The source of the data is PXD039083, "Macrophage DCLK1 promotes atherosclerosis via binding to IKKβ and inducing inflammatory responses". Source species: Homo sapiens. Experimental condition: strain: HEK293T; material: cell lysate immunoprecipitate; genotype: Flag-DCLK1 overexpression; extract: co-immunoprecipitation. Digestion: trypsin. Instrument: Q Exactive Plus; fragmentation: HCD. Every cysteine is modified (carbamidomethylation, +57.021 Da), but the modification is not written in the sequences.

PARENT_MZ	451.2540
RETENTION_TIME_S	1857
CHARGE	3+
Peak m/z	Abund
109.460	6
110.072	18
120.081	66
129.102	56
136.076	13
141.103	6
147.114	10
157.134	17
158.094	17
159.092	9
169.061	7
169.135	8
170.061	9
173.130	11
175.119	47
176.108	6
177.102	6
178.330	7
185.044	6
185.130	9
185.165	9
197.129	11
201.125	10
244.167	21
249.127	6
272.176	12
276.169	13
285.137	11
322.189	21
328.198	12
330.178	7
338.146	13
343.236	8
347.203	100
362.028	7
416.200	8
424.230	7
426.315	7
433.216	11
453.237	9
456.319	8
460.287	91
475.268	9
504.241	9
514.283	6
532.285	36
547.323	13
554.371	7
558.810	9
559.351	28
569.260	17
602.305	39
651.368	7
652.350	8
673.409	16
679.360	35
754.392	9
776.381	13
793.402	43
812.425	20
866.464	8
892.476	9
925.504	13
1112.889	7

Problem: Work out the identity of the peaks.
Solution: 175.119: y1, 276.169: y2, 347.203: y3, 460.287: y4, 559.351: y5, 673.409: y6, 328.198: b4, 475.268: b5, 532.285: b6, 679.360: b7, 793.402: b8, 892.476: b9, 158.094: y1-NH3, 330.178: y3-NH3, 120.081: b3-H2O 2+, 514.283: b6-H2O, 776.381: b8-NH3, 157.134: int. IA-CO, 185.130: int. IA

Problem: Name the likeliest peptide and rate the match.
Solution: KGAAFGFNVIATR 99%

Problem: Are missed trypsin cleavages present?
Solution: 1 skipped, after K1.